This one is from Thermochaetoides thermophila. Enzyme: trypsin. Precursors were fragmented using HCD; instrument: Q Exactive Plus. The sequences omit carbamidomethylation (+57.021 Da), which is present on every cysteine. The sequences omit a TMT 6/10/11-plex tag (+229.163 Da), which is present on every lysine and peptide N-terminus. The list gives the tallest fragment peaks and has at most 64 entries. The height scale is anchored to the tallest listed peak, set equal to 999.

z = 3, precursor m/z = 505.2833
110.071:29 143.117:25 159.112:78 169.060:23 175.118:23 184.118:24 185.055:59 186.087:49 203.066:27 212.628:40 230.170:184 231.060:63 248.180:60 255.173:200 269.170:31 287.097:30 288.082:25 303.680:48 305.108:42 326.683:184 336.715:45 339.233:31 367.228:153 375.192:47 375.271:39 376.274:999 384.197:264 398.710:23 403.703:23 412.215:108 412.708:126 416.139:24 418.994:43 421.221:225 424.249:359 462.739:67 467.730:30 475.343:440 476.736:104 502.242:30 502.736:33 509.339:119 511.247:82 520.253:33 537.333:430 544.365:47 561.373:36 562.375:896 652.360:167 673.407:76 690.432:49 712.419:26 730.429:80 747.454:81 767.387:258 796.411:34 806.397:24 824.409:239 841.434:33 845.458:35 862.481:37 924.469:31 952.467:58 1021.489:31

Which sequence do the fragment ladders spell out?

Precursor: m/z 505.2833; charge: 3+; neutral mass: 1512.828 Da.

Start at 19.018 (water plus a proton) and follow the y series from the C-terminus:
y1 376.274: +357.256 = K(+229.16)
y2 475.343: +99.069 = V
y3 562.375: +87.032 = S
y4 690.432: +128.057 = Q
y5 747.454: +57.022 = G
y6 862.481: +115.027 = D
From the last y ion to the intact peptide (MH+): 651.35 = residues not identified by this step

Take a proton (1.007) as the start and read the b series from the N-terminus:
b1 367.228: +366.221 = H with the terminal +229.16
b2 424.249: +57.021 = G
b3 537.333: +113.084 = L/I
b4 652.360: +115.027 = tentatively D
b5 767.387: +115.027 = D
b6 824.409: +57.022 = G
b7 952.467: +128.058 = Q
Between the last b ion and the whole peptide (MH+ - H2O): 543.36 = residues not identified by this step

Putting the steps together: HGL{115.027}DGQSVK. This is not a full sequence. Leu and Ile weigh the same, so both are written L.

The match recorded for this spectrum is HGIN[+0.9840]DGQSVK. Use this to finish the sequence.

The gap of 115.027 is N[+0.9840], calculated 115.027.
The whole peptide comes to 1512.830 Da, against 1512.828 measured.

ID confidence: 0.99
Fragment assignments:
imm(H) 110.071
b_1++ 184.118
GQ internal 186.087
N[+0.9840]D-CO internal 203.066
b_2++ 212.628
whole tag 230.170
N[+0.9840]D internal 231.060
b_3++ 269.170
N[+0.9840]DG internal 288.082
b_4++ 326.683
y_4-H2O++ 336.715
a_1 339.233
b_1 367.228
b_5-H2O++ 375.192
y_1 376.274
b_5++ 384.197
b_6-H2O++ 403.703
b_6++ 412.708
N[+0.9840]DGQ internal 416.139
b_2 424.249
b_7-H2O++ 467.730
y_2 475.343
b_7++ 476.736
a_3 509.339
b_8-H2O++ 511.247
b_8++ 520.253
b_3 537.333
y_3-H2O 544.365
y_3 562.375
b_4 652.360
y_4-NH3 673.407
y_4 690.432
y_5-NH3 730.429
y_5 747.454
b_5 767.387
a_6 796.411
b_6-H2O 806.397
b_6 824.409
y_6-NH3 845.458
y_6 862.481
a_7 924.469
b_7 952.467
b_8-H2O 1021.489